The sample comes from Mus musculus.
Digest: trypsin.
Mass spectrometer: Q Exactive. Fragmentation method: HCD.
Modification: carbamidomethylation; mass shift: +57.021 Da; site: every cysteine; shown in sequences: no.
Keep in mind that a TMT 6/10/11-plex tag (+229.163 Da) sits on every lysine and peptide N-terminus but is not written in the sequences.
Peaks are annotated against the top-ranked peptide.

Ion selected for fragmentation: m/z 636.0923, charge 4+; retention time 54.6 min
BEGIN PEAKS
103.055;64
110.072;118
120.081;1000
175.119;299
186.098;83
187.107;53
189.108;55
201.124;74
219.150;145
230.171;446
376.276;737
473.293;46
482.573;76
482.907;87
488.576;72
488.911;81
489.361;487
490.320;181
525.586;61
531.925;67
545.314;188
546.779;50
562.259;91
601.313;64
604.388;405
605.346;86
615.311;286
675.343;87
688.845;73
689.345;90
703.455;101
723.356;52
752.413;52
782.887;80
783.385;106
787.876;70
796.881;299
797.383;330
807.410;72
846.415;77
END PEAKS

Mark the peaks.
{"120.081": "Imm-F", "376.276": "y1", "489.361": "y2", "230.171": "intact tag", "604.388": "y3", "797.383": "b11++ 13C", "796.881": "b11++", "615.311": "b8++", "545.314": "b3", "110.072": "Imm-H", "703.455": "y4", "689.345": "b9++ 13C", "488.911": "b10+++ 13C", "846.415": "b12++", "688.845": "b9++", "488.576": "b10+++", "807.410": "b5", "787.876": "b11-H2O++", "723.356": "b10-H2O++", "546.779": "b7++"}

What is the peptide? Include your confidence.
{"LSDFDREHFSEVFVDLK": "99%"}

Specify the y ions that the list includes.
y1, y2, y3 and y4.

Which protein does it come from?
5'-3' exoribonuclease 1 (Xrn1, P97789), residues 343 to 359.